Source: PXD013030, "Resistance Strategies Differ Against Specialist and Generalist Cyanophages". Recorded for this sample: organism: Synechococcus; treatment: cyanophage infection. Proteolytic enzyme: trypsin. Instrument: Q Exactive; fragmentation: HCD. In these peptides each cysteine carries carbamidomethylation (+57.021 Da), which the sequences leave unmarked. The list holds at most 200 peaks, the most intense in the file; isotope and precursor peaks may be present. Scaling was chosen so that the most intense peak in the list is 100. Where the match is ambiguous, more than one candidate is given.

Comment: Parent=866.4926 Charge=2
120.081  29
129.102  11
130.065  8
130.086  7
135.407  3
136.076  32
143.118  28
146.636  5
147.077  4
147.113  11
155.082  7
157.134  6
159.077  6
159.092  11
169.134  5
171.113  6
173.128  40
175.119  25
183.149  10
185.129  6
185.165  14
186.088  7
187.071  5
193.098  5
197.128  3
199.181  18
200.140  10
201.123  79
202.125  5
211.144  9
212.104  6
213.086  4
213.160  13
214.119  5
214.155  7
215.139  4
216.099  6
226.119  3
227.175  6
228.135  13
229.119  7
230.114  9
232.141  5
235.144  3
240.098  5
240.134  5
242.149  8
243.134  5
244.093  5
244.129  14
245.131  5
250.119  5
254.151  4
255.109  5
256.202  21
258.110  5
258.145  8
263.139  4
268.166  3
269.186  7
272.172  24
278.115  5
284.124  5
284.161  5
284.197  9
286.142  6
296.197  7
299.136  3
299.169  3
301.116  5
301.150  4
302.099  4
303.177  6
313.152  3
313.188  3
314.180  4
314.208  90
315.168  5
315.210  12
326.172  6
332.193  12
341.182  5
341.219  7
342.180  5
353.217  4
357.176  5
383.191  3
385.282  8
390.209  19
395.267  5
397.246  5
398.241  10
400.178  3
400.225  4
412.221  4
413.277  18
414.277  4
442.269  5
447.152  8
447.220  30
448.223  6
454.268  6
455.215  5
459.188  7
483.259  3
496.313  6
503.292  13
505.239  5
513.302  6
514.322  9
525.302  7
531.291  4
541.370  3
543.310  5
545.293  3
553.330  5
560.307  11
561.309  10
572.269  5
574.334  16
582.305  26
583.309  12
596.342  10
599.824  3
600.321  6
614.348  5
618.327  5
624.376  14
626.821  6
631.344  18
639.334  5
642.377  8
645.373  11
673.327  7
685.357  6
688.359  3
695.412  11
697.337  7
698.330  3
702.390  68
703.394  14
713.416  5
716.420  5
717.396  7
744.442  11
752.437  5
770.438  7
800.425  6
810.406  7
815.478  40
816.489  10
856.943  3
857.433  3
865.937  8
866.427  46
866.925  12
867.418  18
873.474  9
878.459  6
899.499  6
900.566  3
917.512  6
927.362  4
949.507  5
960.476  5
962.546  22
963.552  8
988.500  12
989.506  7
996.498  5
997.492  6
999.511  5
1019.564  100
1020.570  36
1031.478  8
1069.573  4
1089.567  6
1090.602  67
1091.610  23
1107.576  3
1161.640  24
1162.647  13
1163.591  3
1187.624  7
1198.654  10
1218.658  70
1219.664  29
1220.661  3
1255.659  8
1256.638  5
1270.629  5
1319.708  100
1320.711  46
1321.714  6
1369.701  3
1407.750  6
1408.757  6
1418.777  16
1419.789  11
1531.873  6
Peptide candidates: {"TVLVTGAAGFIGAALSQR": "99%"}
Mods: none
Elemental formula: C77H130N22O23
Error: +1.6 ppm
Backbone bonds with an ion: 16 of 17
Order taken from the database: T1-V2
Matched peaks:
ion	m/z
immonium F	120.081
internal IG-CO	143.118
internal AL-CO	157.134
internal TG	159.077
internal IG	171.113
a(2)	173.128
y(1)	175.119
internal AL	185.129
internal VL-CO	185.165
b(2)	201.123
b(2) iso1	202.125
internal TGA-H2O	212.104
internal VL	213.160
internal SQ	216.099
internal TGA	230.114
internal VTG-H2O	240.134
internal IGA	242.149
internal VTG	258.145
b(3)-H2O	296.197
internal TGAA	301.150
y(2)	303.177
internal IGAA	313.188
b(3)	314.208
b(3) iso1	315.210
a(4)	385.282
y(3)	390.209
b(4)-H2O	395.267
b(4)	413.277
b(4) iso1	414.277
b(5)-H2O	496.313
y(4)	503.292
b(5)	514.322
b(6)-H2O	553.330
y(5)	574.334
b(7)-H2O	624.376
b(7)	642.377
y(6)	645.373
y(7)-NH3	685.357
b(8)-H2O	695.412
y(7)	702.390
y(7) iso1	703.394
b(8)	713.416
b(9)-H2O	752.437
b(9)	770.438
y(8)	815.478
y(8) iso1	816.489
b(10)-H2O	899.499
b(10)	917.512
y(9)	962.546
y(9) iso1	963.552
y(10)	1019.564
y(10) iso1	1020.570
y(11)	1090.602
y(11) iso1	1091.610
y(12)	1161.640
y(12) iso1	1162.647
y(13)	1218.658
y(13) iso1	1219.664
y(13) iso2	1220.661
y(14)	1319.708
y(14) iso1	1320.711
y(14) iso2	1321.714
y(15)	1418.777
y(15) iso1	1419.789
y(16)	1531.873